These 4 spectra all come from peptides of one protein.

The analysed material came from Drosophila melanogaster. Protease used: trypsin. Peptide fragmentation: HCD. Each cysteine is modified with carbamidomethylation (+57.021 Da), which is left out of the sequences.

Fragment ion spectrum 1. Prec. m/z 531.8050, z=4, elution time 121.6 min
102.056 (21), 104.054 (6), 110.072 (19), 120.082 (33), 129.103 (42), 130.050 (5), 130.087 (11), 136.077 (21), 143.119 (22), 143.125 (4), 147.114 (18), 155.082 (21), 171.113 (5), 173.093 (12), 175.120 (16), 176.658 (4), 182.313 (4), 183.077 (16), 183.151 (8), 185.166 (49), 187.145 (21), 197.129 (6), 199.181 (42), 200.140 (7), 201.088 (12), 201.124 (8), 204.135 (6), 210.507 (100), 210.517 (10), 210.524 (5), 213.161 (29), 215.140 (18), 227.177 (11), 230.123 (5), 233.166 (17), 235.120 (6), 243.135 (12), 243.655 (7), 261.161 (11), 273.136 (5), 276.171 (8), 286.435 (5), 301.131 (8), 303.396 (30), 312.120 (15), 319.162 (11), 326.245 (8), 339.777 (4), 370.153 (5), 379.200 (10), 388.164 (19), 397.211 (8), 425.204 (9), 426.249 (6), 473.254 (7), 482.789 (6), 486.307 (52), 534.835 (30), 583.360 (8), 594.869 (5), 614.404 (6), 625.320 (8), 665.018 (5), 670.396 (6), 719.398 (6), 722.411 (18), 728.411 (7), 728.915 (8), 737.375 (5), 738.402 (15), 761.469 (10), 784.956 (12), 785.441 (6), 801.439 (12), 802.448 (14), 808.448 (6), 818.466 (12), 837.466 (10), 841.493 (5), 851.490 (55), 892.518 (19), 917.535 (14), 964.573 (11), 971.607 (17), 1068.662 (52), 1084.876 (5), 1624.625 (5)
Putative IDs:
* EAELIISYHPPIFKPLTR | 0.99
Annotated peaks:
175.120	y1
276.171	y2
486.307	y4
243.655	y4^2
614.404	y5
761.469	y6
971.607	y8
1068.662	y9
534.835	y9^2
728.411	y12^2
784.956	y13^2
841.493	y14^2
201.088	b2
719.398	y12-H2O^2
183.077	b2-H2O
312.120	b3-H2O
425.204	b4-H2O
738.402	b7-H2O
102.056	a1
173.093	a2
370.153	internal-SYH-H2O
388.164	internal-SYH
583.360	internal-PPIFK
110.072	imm H
120.082	imm F
136.077	imm Y
728.915	y12^2 M+1

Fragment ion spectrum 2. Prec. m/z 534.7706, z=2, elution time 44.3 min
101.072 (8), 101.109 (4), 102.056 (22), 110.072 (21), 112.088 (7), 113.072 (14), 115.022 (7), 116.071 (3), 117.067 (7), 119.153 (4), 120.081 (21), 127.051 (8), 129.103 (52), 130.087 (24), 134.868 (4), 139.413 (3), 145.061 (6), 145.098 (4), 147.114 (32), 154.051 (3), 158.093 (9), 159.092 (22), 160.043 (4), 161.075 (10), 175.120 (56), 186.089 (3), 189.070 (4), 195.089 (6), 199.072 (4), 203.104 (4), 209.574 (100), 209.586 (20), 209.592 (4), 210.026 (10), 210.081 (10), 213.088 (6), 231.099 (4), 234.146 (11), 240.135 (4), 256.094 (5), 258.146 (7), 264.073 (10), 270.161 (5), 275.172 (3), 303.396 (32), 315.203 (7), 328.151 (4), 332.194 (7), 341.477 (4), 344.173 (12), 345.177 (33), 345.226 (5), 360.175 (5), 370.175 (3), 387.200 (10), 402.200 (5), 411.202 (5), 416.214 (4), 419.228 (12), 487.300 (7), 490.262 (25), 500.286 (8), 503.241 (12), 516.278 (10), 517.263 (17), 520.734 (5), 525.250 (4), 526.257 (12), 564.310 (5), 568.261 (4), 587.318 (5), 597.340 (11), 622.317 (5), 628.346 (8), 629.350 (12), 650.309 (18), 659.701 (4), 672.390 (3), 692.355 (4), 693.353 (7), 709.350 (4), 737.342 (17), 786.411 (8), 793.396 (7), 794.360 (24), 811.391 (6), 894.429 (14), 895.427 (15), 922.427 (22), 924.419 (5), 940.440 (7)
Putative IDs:
* RMNTFSGQK | 0.99
Annotated peaks:
147.114	y1
275.172	y2
332.194	y3
419.228	y4
503.241	b4
650.309	b5
737.342	b6
794.360	b7
922.427	b8
129.103	y1-H2O
130.087	y1-NH3
258.146	y2-NH3
360.175	b6-H2O^2
622.317	a5
709.350	a6
894.429	a8
526.257	prec-NH3^2
101.072	imm Q
101.109	imm K
112.088	imm R-NH3
120.081	imm F
895.427	a8 M+1

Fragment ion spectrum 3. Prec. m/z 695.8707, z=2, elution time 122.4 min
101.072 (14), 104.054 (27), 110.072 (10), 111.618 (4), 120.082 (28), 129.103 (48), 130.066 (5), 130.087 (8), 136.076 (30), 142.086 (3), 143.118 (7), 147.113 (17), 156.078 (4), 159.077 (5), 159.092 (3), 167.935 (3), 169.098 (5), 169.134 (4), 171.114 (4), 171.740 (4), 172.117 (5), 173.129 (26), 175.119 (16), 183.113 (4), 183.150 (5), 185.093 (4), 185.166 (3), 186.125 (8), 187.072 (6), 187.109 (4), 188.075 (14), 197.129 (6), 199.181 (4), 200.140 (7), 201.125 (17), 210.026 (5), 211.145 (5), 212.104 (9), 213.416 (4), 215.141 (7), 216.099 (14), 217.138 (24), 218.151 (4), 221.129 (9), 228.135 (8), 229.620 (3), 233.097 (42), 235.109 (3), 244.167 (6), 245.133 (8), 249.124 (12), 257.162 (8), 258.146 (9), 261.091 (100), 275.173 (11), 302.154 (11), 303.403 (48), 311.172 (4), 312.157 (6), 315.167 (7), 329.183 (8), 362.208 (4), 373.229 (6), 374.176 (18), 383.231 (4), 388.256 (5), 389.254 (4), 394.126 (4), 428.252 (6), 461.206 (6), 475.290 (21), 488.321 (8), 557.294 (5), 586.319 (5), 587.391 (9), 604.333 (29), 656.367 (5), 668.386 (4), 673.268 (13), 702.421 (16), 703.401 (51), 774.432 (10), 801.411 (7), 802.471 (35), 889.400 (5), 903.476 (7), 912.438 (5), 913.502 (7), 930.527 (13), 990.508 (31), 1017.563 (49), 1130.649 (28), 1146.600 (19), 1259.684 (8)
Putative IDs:
* MELSQVVESLQK | 0.99
Annotated peaks:
147.113	y1
275.173	y2
388.256	y3
475.290	y4
604.333	y5
703.401	y6
802.471	y7
930.527	y8
1017.563	y9
1130.649	y10
1259.684	y11
261.091	b2
374.176	b3
461.206	b4
129.103	y1-H2O
130.087	y1-NH3
257.162	y2-H2O
258.146	y2-NH3
586.319	y5-H2O
913.502	y8-NH3
233.097	a2
200.140	internal-QV-CO
216.099	internal-SQ
228.135	internal-QV
311.172	internal-LSQ-H2O
315.167	internal-SQV
329.183	internal-LSQ
428.252	internal-LSQV
101.072	imm Q
104.054	imm M
Probable co-eluting peptide: SLEGYKTLYDDVDVVTIR/3 at m/z 696.03, with y1 175.119, b2 201.125, y3 389.254, y4 488.321, y5 587.391, y6 702.421

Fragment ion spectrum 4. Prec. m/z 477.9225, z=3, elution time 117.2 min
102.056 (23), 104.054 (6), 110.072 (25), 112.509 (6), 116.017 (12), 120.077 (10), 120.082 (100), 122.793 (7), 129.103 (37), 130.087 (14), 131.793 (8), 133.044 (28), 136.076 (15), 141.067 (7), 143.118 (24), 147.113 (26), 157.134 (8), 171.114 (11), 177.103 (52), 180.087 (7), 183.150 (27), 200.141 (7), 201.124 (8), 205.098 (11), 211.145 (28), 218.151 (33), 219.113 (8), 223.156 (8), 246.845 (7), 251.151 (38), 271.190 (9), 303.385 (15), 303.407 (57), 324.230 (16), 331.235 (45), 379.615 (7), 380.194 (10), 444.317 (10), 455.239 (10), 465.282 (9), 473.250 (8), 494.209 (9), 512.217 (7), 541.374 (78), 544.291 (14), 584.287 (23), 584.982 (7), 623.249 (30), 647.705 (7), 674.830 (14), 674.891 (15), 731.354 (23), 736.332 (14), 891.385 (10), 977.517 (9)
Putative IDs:
* GFLHEFCPILAK | 0.99
Annotated peaks:
147.113	y1
218.151	y2
331.235	y3
444.317	y4
541.374	y5
271.190	y5^2
977.517	y8
205.098	b2
455.239	b4
584.287	b5
731.354	b6
891.385	b7
129.103	y1-H2O
130.087	y1-NH3
200.141	y2-H2O
201.124	y2-NH3
177.103	a2
183.150	internal-PI-CO
211.145	internal-PI
223.156	internal-LH-CO
251.151	internal-LH
324.230	internal-PIL
380.194	internal-LHE
102.056	imm E
110.072	imm H
120.082	imm F
133.044	imm C(cam)

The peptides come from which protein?
NIF3-like protein 1 (anon-35F/36A, Q9NK57).

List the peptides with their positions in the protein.
RMNTFSGQK (4-12), EAELIISYHPPIFKPLTR (68-85), MELSQVVESLQK (156-167), GFLHEFCPILAK (240-251).

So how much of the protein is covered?
51 of 292 amino acid residues (17%).